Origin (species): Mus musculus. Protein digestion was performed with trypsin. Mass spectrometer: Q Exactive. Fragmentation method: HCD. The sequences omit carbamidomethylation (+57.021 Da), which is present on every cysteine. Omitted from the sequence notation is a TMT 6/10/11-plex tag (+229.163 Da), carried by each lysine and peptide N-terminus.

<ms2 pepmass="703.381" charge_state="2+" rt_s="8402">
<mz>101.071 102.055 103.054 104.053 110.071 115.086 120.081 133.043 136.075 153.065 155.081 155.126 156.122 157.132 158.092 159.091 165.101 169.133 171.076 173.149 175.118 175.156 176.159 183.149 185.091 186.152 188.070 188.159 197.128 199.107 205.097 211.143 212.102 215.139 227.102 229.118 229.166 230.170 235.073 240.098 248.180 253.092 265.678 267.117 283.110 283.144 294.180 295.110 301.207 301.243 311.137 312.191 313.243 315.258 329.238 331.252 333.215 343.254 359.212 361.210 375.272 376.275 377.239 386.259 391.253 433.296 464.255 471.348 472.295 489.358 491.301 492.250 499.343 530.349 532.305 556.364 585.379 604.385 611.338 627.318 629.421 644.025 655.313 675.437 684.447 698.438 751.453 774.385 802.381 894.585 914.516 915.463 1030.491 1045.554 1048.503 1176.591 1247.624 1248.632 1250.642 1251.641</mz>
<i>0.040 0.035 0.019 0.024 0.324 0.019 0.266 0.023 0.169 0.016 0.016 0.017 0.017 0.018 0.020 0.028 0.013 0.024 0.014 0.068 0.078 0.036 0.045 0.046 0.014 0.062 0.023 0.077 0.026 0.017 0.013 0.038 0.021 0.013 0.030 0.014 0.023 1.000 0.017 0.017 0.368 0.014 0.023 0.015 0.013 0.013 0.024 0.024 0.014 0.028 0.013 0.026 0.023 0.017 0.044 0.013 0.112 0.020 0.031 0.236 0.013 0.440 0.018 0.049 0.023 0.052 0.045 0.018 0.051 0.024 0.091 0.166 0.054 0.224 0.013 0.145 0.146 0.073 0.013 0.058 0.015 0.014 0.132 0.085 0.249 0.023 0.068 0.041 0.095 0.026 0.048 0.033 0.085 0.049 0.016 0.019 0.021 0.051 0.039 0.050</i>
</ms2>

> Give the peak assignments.
| m/z | ion |
|---|---|
| 104.053 | immonium M |
| 120.081 | immonium F |
| 136.075 | immonium Y |
| 230.170 | whole tag |
| 333.215 | a1 |
| 361.210 | b1 |
| 376.275 | y1 |
| 464.255 | a2 |
| 491.301 | y2 |
| 492.250 | b2 |
| 604.385 | y3 |
| 627.318 | a3 |
| 655.313 | b3 |
| 751.453 | y4 |
| 774.385 | a4 |
| 802.381 | b4 |
| 914.516 | y5 |
| 915.463 | b5 |
| 1030.491 | b6 |
| 1045.554 | y6 |

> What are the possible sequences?
MMYFLDK
Probability correct: 99%
Competing matches: nothing close

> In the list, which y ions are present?
y1, y2, y3, y4, y5 and y6.

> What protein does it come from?
N-alpha-acetyltransferase 16, NatA auxiliary subunit (Naa16, Q9DBB4), residues 770 to 776.

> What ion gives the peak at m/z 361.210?
That's b1 at m/z 361.210, in other words the first residue (M), charge 1+.

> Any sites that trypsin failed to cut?
Missed sites: 0.